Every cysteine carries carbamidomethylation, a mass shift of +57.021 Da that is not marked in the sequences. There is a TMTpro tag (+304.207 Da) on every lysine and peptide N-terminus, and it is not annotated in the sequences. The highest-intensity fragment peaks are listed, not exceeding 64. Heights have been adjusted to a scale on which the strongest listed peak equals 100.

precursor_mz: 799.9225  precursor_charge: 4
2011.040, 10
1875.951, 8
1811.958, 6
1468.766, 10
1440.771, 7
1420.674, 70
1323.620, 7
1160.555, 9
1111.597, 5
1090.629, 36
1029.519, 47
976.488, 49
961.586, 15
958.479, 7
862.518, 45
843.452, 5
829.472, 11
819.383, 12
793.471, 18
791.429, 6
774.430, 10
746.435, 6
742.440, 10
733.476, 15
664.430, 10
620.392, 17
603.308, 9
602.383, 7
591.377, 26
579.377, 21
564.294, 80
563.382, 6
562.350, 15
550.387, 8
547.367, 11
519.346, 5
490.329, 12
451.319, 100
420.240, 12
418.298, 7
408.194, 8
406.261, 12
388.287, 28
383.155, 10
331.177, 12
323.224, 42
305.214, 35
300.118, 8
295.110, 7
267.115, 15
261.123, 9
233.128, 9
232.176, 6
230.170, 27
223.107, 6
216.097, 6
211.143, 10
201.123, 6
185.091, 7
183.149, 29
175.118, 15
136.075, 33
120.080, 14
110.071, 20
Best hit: DSGPLSDPITGKPYMPLSEAEEVR
Confidence: very strong
Alternatives: nothing close
Elemental formula: C128[13C]14H228N30[15N]4O46S
Calculated monoisotopic mass: 3195.6619 Da
Share of listed intensity explained: 39%
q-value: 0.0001
Precursor neutral mass: 3195.661 Da
Residues the ladder does not order: S2-G3, P4-L5, S6-D7, P8-I9, T10-K12, P16-L17, S18-E19, A20-V23
Identified fragments: 136.075 [Y immonium]; 175.118 [y1]; 300.118 [int(SDP)]; 305.214 [cleaved tag]; 420.240 [b1]; 564.294 [b3]; 591.377 [int(TGK)]; 603.308 [y5]; 746.435 [a5]; 774.430 [b5]; 819.383 [y7]; 843.452 [b6-H2O]; 958.479 [b7-H2O]; 976.488 [b7]; 1029.519 [y9]; 1160.555 [y10]; 1323.620 [y11]; 1420.674 [y12]; 2011.040 [y15]
Probably mixed in: TITLEVEPSDTIENVK, 3+, precursor 799.45. Ions: 451.319 [y1]; 519.346 [b2]; 550.387 [y2]; 620.392 [b3]; 664.430 [y3]; 733.476 [b4]; 793.471 [y4]; 862.518 [b5]; 961.586 [b6]; 1090.629 [b7]

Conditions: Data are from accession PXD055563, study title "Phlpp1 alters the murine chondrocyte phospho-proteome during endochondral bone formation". The analysed material came from Mus musculus. Experimental condition: material: chondrocytes; extract: total protein (unenriched); fraction: 12. Peptides were generated by digestion with trypsin. Source instrument: Orbitrap Fusion Lumos.